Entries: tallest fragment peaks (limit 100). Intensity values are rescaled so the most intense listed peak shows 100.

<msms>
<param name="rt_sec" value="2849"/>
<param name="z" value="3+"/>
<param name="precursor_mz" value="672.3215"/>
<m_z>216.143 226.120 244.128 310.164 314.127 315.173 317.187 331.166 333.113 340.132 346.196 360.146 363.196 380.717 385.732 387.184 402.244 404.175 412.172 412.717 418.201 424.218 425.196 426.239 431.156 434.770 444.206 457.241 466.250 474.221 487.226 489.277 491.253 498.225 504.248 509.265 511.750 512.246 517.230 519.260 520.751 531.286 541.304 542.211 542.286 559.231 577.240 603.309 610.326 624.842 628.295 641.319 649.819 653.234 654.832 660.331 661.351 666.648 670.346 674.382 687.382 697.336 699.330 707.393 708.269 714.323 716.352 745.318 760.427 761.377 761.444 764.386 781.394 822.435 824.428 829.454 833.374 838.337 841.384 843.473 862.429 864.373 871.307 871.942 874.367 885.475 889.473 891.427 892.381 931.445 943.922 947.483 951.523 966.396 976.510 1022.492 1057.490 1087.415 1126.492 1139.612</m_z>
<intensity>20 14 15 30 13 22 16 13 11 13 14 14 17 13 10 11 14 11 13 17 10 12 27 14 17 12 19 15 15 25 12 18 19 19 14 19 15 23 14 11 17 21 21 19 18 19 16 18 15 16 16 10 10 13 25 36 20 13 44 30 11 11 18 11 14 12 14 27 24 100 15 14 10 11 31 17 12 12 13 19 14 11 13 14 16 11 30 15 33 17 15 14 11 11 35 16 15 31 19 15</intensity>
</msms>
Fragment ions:
402.244: y3 +LNR
531.286: y4 +E
660.331: y5 +E
761.377: y6 +T
889.473: y7 +K
976.510: y8 +S
943.922: y15^2+
244.128: b2 +KD
444.206: b4 +AE
559.231: b5 +D
745.318: b6 +W
892.381: b7 +F
1126.492: b9 +FS
226.120: b2-H2O
542.211: b5-NH3
874.367: b7-H2O
666.648: p-NH3^3+
431.156: int. EDW
Proposed sequence: KDAEDWFFSKTEELNR, 0.99
Modified residues: none
Molecular formula: C90H131N23O30
Calculated monoisotopic mass: 2013.9432 Da
Share of listed intensity explained: 26%
Organism: Homo sapiens

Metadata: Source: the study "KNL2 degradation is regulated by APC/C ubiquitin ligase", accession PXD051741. The sample comes from Arabidopsis thaliana. Conditions of this sample: extract: IgG bead affinity purification, in-gel tryptic digest. Enzymatic digestion was performed using trypsin. Spectra from maXis.